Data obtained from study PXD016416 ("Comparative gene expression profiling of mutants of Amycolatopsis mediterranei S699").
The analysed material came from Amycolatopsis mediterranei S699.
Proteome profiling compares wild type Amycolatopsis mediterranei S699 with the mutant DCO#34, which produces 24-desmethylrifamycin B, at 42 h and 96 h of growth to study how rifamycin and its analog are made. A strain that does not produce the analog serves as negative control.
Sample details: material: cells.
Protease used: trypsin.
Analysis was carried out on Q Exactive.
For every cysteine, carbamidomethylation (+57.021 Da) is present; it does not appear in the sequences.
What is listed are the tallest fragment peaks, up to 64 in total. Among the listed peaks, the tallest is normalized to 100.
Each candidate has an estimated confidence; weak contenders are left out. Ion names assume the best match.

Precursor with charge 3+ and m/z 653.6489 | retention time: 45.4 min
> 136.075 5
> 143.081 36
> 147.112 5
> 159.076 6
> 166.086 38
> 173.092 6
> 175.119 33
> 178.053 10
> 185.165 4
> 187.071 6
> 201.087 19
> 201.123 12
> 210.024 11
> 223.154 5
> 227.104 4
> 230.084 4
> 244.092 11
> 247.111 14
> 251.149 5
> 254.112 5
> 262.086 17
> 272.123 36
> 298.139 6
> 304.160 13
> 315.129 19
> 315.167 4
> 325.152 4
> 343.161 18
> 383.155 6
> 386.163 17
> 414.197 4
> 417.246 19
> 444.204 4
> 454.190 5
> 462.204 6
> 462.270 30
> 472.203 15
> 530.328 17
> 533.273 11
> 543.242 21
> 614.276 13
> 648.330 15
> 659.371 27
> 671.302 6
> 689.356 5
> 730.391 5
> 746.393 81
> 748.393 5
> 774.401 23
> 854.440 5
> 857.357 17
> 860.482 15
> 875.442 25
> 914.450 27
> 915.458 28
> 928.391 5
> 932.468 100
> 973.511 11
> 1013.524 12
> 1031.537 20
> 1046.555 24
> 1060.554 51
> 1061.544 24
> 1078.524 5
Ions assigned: y1 at 175.119, y2 at 304.160, y3 at 417.246, y4 at 530.328, y5 at 659.371, y6 at 774.401, y7 at 875.442, y8 at 932.468, y9 at 1031.537, b2 at 143.081, b3 at 272.123, b4 at 343.161, b5 at 472.203, b6 at 543.242, b7 at 614.276, b8 at 671.302, b10 at 857.357, b11 at 928.391, y8-H2O at 914.450, y9-H2O at 1013.524, b3-H2O at 254.112, b4-H2O at 325.152, b5-H2O at 454.190, a4 at 315.167, GT internal at 159.076, AE-CO internal at 173.092, AD internal at 187.071, AE internal at 201.087, GAD internal at 244.092, AGAD internal at 315.129, y8-H2O M+1 at 915.458
Sequences that fit:
1. AAEAEAAGADAVGTDELIER: 0.99
Modified residues: none; Intensity explained: 56%; Bonds covered: 17 of 19; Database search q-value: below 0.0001; From protein: Large ribosomal subunit protein uL1 (rplA, A0A9R0NR46); Position in protein: 84-103
Another precursor seems to contribute: TCGELVADPAFK [z=2] - y1 at 147.112, b2 at 262.086, y4 at 462.270, y6 at 648.330, y8 at 860.482, y10 at 1046.555